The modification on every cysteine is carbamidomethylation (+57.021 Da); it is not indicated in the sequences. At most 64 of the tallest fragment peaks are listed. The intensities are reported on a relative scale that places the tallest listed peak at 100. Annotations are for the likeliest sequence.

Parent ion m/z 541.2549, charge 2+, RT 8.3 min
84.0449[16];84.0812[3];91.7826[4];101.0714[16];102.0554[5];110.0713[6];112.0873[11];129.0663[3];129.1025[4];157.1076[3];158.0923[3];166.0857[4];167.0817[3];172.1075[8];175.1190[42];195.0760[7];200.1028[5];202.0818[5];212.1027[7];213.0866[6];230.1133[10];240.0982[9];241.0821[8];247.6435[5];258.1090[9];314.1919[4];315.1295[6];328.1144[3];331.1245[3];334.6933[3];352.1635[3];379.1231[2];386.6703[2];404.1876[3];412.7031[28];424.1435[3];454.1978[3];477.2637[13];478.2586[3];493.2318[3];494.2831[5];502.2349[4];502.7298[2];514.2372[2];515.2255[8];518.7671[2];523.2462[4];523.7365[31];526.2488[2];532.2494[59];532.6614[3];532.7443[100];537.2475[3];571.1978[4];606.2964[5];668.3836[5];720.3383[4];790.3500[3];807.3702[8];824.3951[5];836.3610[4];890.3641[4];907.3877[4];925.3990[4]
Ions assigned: y1 (175.1190) | y3 (494.2831) | y6 (824.3951) | y6^2 (412.7031) | b2 (258.1090) | b7 (907.3877) | b7^2 (454.1978) | y1-H2O (157.1076) | y1-NH3 (158.0923) | y2-NH3 (314.1919) | y4-NH3 (606.2964) | y5-NH3 (720.3383) | y6-NH3 (807.3702) | y6-NH3^2 (404.1876) | b2-H2O (240.0982) | b2-NH3 (241.0821) | b3-NH3 (328.1144) | b5-NH3 (571.1978) | b7-NH3 (890.3641) | a1 (101.0714) | a2 (230.1133) | precursor-H2O^2 (532.2494) | precursor-NH3^2 (532.7443) | internal SN (202.0818) | internal ESN (331.1245) | imm. E-H2O (84.0449) | imm. E (102.0554) | imm. R-NH3 (112.0873)
Matches:
- QESNEYRR - 85%
PTMs: none
Chemical formula: C43H68N16O17
Intensity explained: 67%
Cleavages seen: 3 of 7
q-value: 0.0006
Source protein: Vimentin (Vim, P20152)
Observed mass: 1080.495 Da
Order not shown by the fragments: Q1-E2, S3-E5, Y6-R7

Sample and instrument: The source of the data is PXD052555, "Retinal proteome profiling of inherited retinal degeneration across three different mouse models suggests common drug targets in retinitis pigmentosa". The sample comes from Mus musculus. Retinal proteomes of inherited retinal degeneration mouse models were compared with age- and sex-matched wild-type mice to find shared disease pathways and possible drug targets in retinitis pigmentosa. This set holds the rd10 cohort reared in darkness to postnatal day 28, then moved to cyclic light and sampled at postnatal day 38, with 6 rd10 and 6 wild-type retinas analysed by data-dependent acquisition. The sample: material: retina; genotype: Pde6b rd10 homozygous; health: retinitis pigmentosa model; time: postnatal day 38; setting: dark rearing to postnatal day 28, then cyclic light rearing for 9 days; sex: female. The protein sample was treated with trypsin for digestion. Spectra were acquired by HCD fragmentation; the instrument was Q Exactive.